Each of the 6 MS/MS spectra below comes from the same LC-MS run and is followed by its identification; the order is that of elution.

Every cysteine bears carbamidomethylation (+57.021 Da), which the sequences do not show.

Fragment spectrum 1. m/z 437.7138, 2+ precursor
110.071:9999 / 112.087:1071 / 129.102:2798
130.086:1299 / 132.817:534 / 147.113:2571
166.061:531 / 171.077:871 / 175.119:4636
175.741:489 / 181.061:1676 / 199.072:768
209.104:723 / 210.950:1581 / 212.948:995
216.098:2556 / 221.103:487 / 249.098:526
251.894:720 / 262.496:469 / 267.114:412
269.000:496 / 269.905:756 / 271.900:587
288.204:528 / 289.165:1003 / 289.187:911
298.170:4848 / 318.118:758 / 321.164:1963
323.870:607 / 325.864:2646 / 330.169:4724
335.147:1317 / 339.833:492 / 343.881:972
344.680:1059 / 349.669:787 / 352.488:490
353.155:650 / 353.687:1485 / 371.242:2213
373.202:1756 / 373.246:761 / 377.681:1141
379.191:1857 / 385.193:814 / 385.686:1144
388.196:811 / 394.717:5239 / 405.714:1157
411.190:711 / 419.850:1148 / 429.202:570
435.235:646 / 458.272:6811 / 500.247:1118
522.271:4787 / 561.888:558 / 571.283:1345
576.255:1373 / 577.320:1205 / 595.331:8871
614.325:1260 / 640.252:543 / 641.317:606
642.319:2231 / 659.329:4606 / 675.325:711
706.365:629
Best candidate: SQHSM(+15.99)LR
ID confidence: 99%
Annotated peaks: Imm-H = 110.07, Imm-R-NH3 = 112.09, y1 = 175.12, b2-NH3 = 199.07, b2 = 216.10, y2 = 288.20, y5-CH4SO++ = 298.17, y5-H2O++ = 321.16, y5++ = 330.17, b3-H2O = 335.15, b3 = 353.16, y3-CH4SO = 371.24, y6-H2O++ = 385.19, y6-NH3++ = 385.69, parent-CH4SO++ = 405.71, parent-NH3++ = 429.20, y3 = 435.24, y4-CH4SO = 458.27, y4 = 522.27, y5-CH4SO = 595.33, y5-H2O = 641.32, y5 = 659.33

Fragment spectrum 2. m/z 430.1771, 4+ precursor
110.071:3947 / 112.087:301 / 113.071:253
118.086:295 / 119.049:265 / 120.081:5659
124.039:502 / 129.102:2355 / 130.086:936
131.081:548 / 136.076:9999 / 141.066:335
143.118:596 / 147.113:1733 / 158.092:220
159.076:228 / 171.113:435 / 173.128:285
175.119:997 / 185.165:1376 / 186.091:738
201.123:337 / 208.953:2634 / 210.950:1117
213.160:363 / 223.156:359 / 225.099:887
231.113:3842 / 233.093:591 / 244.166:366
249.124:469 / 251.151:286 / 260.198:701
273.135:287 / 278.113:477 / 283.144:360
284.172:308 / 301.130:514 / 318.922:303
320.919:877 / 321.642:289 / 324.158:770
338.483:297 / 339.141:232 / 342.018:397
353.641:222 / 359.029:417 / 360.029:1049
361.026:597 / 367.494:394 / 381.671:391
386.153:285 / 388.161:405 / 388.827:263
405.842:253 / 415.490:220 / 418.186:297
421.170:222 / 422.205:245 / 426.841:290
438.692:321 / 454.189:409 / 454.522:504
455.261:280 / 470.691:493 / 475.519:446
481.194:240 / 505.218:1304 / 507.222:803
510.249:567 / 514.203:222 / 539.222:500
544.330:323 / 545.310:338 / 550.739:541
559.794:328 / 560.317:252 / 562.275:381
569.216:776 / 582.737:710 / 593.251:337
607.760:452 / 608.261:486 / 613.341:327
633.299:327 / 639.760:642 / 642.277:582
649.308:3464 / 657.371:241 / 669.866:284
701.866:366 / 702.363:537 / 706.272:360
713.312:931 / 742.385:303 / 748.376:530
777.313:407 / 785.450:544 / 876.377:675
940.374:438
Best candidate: EFYNSHYAHSCM(+15.99)R
ID confidence: 99%
Annotated peaks: Imm-H = 110.07, Imm-R-NH3 = 112.09, Imm-F = 120.08, Imm-Y = 136.08, y1-NH3 = 158.09, y1 = 175.12, a2 = 249.12, y5-CH4SO++ = 321.64, int NSH = 339.14, y5++ = 353.64, int SHY = 388.16, y9+++ = 388.83, y3-CH4SO = 418.19, y10+++ = 426.84, y7-CH4SO++ = 438.69, y7++ = 470.69, y11+++ = 481.19, y4-CH4SO = 505.22, y8-CH4SO++ = 507.22, y8++ = 539.22, y9-CH4SO++ = 550.74, y4 = 569.22, y9++ = 582.74, y10-CH4SO++ = 607.76, y10-CH4SO++ iso1 = 608.26, y10++ = 639.76, y5-CH4SO = 642.28, y5 = 706.27, y6-CH4SO = 713.31, y6 = 777.31, y7-CH4SO = 876.38, y7 = 940.37

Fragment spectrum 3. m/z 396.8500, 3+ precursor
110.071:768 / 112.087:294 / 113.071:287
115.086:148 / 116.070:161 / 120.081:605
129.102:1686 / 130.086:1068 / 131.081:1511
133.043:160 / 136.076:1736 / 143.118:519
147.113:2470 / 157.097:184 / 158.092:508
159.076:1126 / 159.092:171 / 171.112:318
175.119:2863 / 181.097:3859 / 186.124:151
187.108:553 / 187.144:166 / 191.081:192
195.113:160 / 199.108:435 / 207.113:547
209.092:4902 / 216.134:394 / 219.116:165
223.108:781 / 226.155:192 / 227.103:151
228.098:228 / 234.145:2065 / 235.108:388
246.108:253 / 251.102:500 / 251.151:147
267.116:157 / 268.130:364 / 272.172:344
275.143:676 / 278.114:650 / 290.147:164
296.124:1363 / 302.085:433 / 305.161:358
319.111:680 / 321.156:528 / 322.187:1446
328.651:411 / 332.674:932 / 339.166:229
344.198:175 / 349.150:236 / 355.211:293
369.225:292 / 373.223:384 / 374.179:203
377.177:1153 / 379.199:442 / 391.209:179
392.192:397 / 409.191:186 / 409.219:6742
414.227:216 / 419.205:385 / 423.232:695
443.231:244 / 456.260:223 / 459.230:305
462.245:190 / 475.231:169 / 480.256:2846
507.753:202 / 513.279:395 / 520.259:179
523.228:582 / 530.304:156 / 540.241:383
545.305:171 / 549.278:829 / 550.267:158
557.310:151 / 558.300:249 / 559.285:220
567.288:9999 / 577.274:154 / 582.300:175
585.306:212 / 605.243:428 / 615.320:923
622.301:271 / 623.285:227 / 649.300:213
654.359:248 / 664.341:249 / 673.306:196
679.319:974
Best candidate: KPFM(+15.99)EYSDR
ID confidence: 90%
Annotated peaks: Imm-R-NH3 = 112.09, Imm-F = 120.08, Imm-Y = 136.08, y1-NH3 = 158.09, y1 = 175.12, b2 = 226.16, y2 = 290.15, b3-H2O = 355.21, b3 = 373.22, y3 = 377.18, b4-CH4SO = 456.26, b4 = 520.26, y4 = 540.24, b5-CH4SO = 585.31, b5 = 649.30

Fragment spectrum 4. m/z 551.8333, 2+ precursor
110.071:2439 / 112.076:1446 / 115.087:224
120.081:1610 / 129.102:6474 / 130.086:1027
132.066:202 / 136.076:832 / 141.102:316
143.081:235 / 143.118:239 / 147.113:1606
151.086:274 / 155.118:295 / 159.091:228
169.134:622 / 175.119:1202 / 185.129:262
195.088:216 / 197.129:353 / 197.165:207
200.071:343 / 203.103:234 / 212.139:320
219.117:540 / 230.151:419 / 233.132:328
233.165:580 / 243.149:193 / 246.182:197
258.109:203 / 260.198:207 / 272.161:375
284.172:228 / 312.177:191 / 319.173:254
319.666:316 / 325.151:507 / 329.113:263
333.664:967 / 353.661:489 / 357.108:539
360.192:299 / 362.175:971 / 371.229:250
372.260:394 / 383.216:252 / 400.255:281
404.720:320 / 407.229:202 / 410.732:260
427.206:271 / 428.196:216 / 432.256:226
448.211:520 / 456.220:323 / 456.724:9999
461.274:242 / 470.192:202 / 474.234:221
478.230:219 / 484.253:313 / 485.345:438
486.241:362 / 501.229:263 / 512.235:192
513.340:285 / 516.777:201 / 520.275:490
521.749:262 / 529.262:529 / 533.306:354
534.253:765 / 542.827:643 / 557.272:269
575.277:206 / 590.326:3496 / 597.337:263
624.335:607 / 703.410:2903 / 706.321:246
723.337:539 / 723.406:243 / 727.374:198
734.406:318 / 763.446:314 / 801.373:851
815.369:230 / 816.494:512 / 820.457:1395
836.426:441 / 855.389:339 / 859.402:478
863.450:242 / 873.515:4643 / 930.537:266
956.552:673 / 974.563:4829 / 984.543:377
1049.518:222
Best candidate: KTGLIGTLGSR
ID confidence: 99%
Annotated peaks: y1 = 175.12, b2-H2O = 212.14, b2 = 230.15, int TGL = 272.16, y3 = 319.17, a4 = 372.26, b4 = 400.26, y4 = 432.26, a5 = 485.35, b5 = 513.34, y5 = 533.31, parent-H2O++ = 542.83, y6 = 590.33, y7 = 703.41, y8 = 816.49, y9 = 873.52, y10-H2O = 956.55, y10 = 974.56
Probable second peptide in the scan: KGDEVHGIPVYNTVK/3 at m/z 552.63, with y1 = 147.11, y2 = 246.18, y4 = 461.27, b5 = 529.26, y5 = 624.34, b7 = 723.34, y6 = 723.41, y7 = 820.46, b8 = 836.43

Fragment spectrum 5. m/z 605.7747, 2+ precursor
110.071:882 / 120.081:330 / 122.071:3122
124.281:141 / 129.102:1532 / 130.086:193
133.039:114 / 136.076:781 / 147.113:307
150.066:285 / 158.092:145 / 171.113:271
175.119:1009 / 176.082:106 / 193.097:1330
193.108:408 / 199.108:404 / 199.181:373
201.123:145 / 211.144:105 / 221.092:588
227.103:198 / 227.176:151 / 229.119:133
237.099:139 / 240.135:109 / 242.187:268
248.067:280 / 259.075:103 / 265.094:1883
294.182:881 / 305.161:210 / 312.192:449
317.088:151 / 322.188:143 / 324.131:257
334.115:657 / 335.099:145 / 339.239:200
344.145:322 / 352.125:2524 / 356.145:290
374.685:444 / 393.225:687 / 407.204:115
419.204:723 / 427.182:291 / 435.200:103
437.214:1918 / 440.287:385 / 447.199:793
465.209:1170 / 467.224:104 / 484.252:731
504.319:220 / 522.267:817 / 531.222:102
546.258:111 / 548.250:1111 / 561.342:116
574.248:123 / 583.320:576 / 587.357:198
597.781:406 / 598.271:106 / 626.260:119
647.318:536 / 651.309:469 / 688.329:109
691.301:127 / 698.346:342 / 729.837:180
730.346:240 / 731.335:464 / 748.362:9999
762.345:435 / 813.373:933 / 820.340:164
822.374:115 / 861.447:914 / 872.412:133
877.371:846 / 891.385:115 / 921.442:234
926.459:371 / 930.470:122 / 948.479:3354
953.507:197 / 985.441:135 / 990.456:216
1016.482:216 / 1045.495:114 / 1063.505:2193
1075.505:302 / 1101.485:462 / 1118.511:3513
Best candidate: GYIDDVPM(+15.99)ER
ID confidence: 90%
Annotated peaks: Imm-Y = 136.08, y1-NH3 = 158.09, y1 = 175.12, a2 = 193.10, b2 = 221.09, y4-CH4SO = 484.25, y4-NH3 = 531.22, y4 = 548.25, y5-CH4SO = 583.32, y5 = 647.32, y6-CH4SO = 698.35, y6 = 762.35, y7-CH4SO = 813.37, y7 = 877.37, y8-CH4SO = 926.46, y8 = 990.46

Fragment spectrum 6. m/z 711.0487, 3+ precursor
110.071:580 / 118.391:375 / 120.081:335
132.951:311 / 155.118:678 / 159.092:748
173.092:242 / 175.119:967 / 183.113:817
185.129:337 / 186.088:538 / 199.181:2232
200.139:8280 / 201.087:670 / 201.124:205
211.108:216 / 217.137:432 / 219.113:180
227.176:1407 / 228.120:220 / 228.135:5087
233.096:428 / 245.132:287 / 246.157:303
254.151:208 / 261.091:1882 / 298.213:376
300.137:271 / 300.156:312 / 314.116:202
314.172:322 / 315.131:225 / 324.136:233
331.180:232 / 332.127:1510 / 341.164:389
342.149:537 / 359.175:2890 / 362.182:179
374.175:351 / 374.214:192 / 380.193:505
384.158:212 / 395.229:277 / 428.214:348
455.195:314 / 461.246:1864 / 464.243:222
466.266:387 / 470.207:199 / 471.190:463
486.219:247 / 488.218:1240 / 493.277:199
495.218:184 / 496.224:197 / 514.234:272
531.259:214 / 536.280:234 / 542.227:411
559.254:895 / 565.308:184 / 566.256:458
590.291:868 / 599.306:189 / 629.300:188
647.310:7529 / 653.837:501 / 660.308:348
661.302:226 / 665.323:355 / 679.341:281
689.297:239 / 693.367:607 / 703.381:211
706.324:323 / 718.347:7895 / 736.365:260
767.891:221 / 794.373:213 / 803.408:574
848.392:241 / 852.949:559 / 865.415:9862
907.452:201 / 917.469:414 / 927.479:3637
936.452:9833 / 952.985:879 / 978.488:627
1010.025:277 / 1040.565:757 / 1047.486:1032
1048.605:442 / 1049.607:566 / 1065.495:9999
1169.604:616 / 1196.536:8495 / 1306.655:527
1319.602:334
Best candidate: ILAEVADLHEIPHGAYNIR
ID confidence: 90%
Annotated peaks: Imm-H = 110.07, y1 = 175.12, a2 = 199.18, b2 = 227.18, b3 = 298.21, y8++ = 464.24, y4 = 565.31, y11++ = 653.84, y6 = 693.37, y13++ = 767.89, y14++ = 803.41, y15++ = 852.95, y16++ = 917.47, y8 = 927.48, y17++ = 952.99, y9 = 1040.57, y10 = 1169.60, y11 = 1306.66

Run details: The specimen is from Dehalobacter restrictus. Enzyme used for proteolysis: trypsin. Spectra from Orbitrap Exploris 480, fragmentation method HCD.